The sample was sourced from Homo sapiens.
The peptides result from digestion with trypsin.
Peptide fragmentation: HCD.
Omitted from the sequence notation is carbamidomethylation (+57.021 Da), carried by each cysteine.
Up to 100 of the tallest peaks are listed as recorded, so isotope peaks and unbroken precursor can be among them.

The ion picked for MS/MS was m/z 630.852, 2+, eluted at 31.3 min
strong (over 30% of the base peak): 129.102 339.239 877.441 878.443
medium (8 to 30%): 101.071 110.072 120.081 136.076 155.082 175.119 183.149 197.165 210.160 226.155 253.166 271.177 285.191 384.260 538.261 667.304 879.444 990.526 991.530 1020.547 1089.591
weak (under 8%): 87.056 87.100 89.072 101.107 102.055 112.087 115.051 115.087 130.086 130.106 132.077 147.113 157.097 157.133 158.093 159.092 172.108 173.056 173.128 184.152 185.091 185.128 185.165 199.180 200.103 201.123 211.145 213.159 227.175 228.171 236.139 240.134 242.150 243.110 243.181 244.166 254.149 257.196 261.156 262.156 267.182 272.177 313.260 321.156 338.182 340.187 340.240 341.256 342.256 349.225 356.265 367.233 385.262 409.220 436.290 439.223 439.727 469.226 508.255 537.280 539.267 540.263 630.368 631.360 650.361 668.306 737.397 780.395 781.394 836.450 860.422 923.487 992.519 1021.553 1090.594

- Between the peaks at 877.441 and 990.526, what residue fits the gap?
  Taking the difference yields 113.085, in agreement with leucine or isoleucine (L/I), residue mass 113.084.

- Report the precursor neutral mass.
  From (m/z − 1.00728) × 2 we get 1259.689 Da.

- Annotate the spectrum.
  101.107 = Imm-K | 102.055 = Imm-E | 112.087 = Imm-R-NH3 | 136.076 = Imm-Y | 158.093 = y1-NH3+ | 172.108 = b1+ | 175.119 = y1+ | 243.181 = a2+ | 253.166 = b2-H2O+ | 254.149 = b2-NH3+ | 271.177 = b2+ | 272.177 = b2+ 13C | 321.156 = y2-NH3+ | 338.182 = y2+ | 340.187 = internal PLE | 356.265 = a3+ | 367.233 = b3-NH3+ | 384.260 = b3+ | 385.262 = b3+ 13C | 409.220 = y3+ | 439.223 = y7++ | 439.727 = y7++ 13C | 469.226 = internal PLEE | 538.261 = y4+ | 539.267 = y4+ 13C | 540.263 = internal PLEEA | 667.304 = y5+ | 668.306 = y5+ 13C | 780.395 = y6+ | 781.394 = y6+ 13C | 860.422 = y7-NH3+ | 877.441 = y7+ | 878.443 = y7+ 13C | 879.444 = y7+ 13C2 | 990.526 = y8+ | 991.530 = y8+ 13C | 1089.591 = y9+ | 1090.594 = y9+ 13C

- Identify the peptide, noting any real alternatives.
  (carb)-KVLPLEEAYR, 0.99

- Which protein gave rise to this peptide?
  EH domain-containing protein 4 (EHD4, Q9H223), residues 35 to 44.

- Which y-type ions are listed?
  y1, y2, y3, y4, y5, y6, y7, y8 and y9.

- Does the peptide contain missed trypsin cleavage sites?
  The missed-cleavage count is 1, with no cut after K1.

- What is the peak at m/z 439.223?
  The identity of the m/z 439.223 peak is y7++: the last 7 residues (PLEEAYR), charge 2+.